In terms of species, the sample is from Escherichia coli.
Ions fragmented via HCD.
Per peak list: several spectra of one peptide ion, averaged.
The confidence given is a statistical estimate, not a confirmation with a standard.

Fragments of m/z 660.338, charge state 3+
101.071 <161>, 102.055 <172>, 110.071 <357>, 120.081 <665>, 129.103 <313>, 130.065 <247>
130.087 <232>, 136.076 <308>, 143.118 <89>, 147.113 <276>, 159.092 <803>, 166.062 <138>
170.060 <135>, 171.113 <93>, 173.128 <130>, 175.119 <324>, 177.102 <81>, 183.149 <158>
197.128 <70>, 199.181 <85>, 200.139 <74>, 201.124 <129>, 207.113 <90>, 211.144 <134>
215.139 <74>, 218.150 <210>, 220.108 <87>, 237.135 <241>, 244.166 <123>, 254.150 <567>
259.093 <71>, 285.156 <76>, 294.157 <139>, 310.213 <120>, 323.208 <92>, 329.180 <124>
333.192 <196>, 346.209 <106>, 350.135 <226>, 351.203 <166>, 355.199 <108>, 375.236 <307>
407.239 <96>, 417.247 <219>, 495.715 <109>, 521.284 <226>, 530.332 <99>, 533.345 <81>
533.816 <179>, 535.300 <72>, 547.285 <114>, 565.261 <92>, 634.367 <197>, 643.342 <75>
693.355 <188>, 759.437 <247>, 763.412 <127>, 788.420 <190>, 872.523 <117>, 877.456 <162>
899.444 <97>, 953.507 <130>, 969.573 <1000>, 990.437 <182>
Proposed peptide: VHGLNLENWQEELAQAK
ID confidence: 99%
Alternative assignments: none close
Elemental formula: C87H135N25O28 | Share of listed intensity explained: 39% | Bonds covered: 13 of 16 | Source protein: Bifunctional aspartokinase/homoserine dehydrogenase 1 (thrA, P00561) | Residues: 513-529 | Species: Escherichia coli
Labelled peaks: 101.07 = Imm-Q, 102.06 = Imm-E, 110.07 = Imm-H, 129.10 = y1-H2O, 130.09 = y1-NH3, 147.11 = y1, 159.09 = Imm-W, 200.14 = y2-H2O, 201.12 = y2-NH3, 218.15 = y2, 237.14 = b2, 285.16 = internal-GLN, 294.16 = b3, 329.18 = y3-NH3, 346.21 = y3, 407.24 = b4, 417.25 = y4, 521.28 = b5, 530.33 = y5, 634.37 = b6, 763.41 = b7, 788.42 = y7, 877.46 = b8, 899.44 = y8-NH3